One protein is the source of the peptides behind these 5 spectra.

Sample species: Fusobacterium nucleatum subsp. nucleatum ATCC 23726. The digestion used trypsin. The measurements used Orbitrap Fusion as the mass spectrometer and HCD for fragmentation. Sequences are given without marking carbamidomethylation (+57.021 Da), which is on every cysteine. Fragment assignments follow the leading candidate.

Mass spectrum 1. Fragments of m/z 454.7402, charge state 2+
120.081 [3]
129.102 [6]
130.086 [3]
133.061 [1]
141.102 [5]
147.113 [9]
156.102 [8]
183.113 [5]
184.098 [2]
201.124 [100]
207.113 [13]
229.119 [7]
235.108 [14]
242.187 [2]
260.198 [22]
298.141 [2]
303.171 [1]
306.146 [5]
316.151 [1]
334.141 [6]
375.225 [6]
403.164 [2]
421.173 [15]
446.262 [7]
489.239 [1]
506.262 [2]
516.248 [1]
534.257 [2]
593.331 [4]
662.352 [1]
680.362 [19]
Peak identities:
201.124: a2
260.198: y2
680.362: y6
421.173: internal SFAD
235.108: internal SF
207.113: internal SF-CO
147.113: y1
446.262: y4
229.119: b2
129.102: y1-H2O
375.225: y3
334.141: internal FAD
306.146: internal SFA
593.331: y5
120.081: imm. F
130.086: y1-NH3
242.187: y2-H2O
506.262: a5
298.141: b3-H2O
534.257: b5
316.151: b3
516.248: b5-H2O
662.352: y6-H2O
Possible peptides: {"DISFADLK": "99%"}

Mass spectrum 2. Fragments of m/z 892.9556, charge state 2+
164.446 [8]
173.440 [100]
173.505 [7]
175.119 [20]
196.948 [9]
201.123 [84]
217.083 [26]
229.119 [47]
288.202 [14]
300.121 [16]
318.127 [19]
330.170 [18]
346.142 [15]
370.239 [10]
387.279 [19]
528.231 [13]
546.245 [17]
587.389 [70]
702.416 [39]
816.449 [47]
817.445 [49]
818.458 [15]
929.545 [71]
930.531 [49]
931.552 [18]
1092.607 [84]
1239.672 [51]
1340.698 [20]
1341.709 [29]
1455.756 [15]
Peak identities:
1092.607: y9
201.123: a2
929.545: y8
587.389: y5
1239.672: y10
817.445: y7 M+1
816.449: y7
229.119: b2
702.416: y6
1341.709: y11 M+1
217.083: internal TD
1340.698: y11
175.119: y1
387.279: y3
330.170: b3
546.245: b5
1455.756: y12
288.202: y2
528.231: b5-H2O
370.239: y3-NH3
Possible peptides: {"DLTDTFYLNDSIVLR": "99%"}

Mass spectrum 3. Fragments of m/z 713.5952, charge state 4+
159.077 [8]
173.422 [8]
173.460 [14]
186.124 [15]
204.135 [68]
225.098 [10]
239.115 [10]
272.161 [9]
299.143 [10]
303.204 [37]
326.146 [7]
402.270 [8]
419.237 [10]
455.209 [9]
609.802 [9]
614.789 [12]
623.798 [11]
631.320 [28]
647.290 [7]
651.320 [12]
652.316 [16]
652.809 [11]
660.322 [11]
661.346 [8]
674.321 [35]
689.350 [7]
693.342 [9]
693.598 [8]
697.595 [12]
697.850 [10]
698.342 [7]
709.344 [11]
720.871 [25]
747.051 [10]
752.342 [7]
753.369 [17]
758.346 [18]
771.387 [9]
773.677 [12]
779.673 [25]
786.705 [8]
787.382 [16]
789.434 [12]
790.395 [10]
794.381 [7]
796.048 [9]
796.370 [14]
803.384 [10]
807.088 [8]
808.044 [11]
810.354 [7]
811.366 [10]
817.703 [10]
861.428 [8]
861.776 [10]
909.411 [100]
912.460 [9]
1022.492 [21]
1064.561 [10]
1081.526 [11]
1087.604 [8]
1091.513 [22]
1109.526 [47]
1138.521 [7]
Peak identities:
909.411: b7
204.135: y2
1109.526: b9
303.204: y3
674.321: b11++
631.320: b5
779.673: b19+++
1091.513: b9-H2O
1022.492: b8
186.124: y2-H2O
796.370: b13++
614.789: b10-H2O++
697.595: p-CH4SO++++
709.344: p-NH3++++
623.798: b10++
1081.526: a9
697.850: p-CH4SO++++ M+1
419.237: b3
803.384: y14++
225.098: internal SH
239.115: internal HT
455.209: b7++
771.387: y14-CH4SO++
402.270: y4
794.381: b6
326.146: internal SHT
Possible peptides: {"VYRPDYDISHTPM[+15.9949]FHQM[+15.9949]EGLVVGK": "99%"}

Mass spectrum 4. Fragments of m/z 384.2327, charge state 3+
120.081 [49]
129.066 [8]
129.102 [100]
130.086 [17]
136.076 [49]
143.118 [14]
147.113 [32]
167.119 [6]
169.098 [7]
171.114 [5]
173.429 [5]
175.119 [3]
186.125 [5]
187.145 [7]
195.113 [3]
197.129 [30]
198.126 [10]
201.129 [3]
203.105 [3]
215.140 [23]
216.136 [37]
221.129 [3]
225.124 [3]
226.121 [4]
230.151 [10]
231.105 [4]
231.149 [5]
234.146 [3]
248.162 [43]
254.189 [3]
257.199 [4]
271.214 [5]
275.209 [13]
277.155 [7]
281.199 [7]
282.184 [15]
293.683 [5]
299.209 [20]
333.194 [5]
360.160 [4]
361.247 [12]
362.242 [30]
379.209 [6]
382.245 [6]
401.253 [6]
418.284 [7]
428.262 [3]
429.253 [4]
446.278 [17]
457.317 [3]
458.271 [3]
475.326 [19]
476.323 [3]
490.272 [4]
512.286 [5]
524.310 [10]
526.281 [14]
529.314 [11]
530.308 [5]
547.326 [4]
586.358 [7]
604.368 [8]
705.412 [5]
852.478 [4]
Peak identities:
129.102: y1-H2O
120.081: imm. F
147.113: y1
362.242: y3
299.209: b3
475.326: y4
130.086: y1-NH3
446.278: b4
282.184: b3-NH3
275.209: y2
529.314: b5-H2O
604.368: y5
586.358: y5-H2O
418.284: a4
281.199: b3-H2O
169.098: b2-NH3
705.412: y6
271.214: a3
293.683: y5-H2O++
186.125: b2
852.478: y7
257.199: y2-H2O
547.326: b5
429.253: b4-NH3
428.262: b4-H2O
457.317: y4-H2O
Possible peptides: {"KGIFTELSKK": "99%"}

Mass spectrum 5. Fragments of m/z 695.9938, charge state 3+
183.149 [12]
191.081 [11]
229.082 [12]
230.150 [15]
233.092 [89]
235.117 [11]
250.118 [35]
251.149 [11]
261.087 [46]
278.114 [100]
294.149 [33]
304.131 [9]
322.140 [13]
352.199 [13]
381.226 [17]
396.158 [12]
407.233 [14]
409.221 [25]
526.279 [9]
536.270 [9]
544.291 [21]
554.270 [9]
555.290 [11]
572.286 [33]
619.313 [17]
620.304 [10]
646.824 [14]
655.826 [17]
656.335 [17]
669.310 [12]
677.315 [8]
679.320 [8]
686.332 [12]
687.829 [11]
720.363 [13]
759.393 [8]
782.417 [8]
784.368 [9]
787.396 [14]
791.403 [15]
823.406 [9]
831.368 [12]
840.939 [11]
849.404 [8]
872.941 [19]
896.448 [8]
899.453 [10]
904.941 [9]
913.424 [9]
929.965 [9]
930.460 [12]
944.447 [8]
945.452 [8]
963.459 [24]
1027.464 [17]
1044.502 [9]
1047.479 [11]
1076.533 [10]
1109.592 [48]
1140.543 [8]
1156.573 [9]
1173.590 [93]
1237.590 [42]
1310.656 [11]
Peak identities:
278.114: b2
1173.590: b10
261.087: b2-NH3
1237.590: y10
250.118: a2
294.149: y2
409.221: internal GTIH
963.459: y8-CH4SO
872.941: y15-CH4SO++
1027.464: y8
619.313: y5-CH4SO
655.826: y11-CH4SO++
230.150: y2-CH4SO
791.403: y14-CH4SO++
407.233: y3
322.140: internal YGT
720.363: y6-CH4SO
352.199: internal TIH
831.368: b7-H2O
1310.656: y11-CH4SO
687.829: y11++
1076.533: y9-CH4SO
536.270: y4
913.424: y7
304.131: internal YGT-H2O
784.368: y6
904.941: y15++
1156.573: b10-NH3
823.406: y14++
679.320: y11-NH3++
1140.543: y9
849.404: b7
Possible peptides: {"YNYGTIHPINETM[+15.9949]ELM[+15.9949]K": "99%"}

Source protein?
Phenylalanine--tRNA ligase alpha subunit (pheS, Q8RHB4).

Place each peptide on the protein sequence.
KGIFTELSKK (36-45), YNYGTIHPINETMELMK (102-118), DLTDTFYLNDSIVLR (154-168), VYRPDYDISHTPMFHQMEGLVVGK (194-217), DISFADLK (218-225).

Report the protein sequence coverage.
Out of 338 residues, 74; that is 22%.